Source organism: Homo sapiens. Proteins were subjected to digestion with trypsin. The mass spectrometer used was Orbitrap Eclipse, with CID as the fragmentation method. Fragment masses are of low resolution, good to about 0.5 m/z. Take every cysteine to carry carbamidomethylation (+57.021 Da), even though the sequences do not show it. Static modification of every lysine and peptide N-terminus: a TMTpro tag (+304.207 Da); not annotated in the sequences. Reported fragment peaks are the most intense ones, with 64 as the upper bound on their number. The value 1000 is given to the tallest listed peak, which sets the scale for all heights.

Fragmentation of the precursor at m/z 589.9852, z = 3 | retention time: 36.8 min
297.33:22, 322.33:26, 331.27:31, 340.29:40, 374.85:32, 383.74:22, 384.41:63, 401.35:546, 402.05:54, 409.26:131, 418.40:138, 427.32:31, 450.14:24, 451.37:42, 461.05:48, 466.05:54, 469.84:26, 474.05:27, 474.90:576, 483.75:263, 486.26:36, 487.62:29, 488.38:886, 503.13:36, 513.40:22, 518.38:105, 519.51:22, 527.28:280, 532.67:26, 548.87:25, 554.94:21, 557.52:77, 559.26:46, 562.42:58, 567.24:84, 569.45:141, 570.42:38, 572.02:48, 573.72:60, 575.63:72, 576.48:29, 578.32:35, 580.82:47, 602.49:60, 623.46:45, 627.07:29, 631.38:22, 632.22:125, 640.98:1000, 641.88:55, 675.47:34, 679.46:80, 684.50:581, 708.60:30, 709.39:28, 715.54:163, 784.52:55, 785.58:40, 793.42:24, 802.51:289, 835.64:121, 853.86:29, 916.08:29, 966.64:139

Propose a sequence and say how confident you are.
TSSVSSISQVSPER
Assignment confidence: 99%

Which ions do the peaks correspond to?
640.98 b10++ | 488.38 y4 | 684.50 b11++ | 474.90 b7-H2O++ | 401.35 y3 | 802.51 y7 | 527.28 b8++ | 483.75 b7++ | 715.54 y6 | 569.45 y5-H2O | 966.64 b7 | 632.22 b10-H2O++ | 835.64 b6-H2O | 518.38 b8-H2O++ | 679.46 b4 | 562.42 b3-H2O

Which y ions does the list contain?
y3, y4, y6 and y7.

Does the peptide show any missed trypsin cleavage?
No missed cleavages.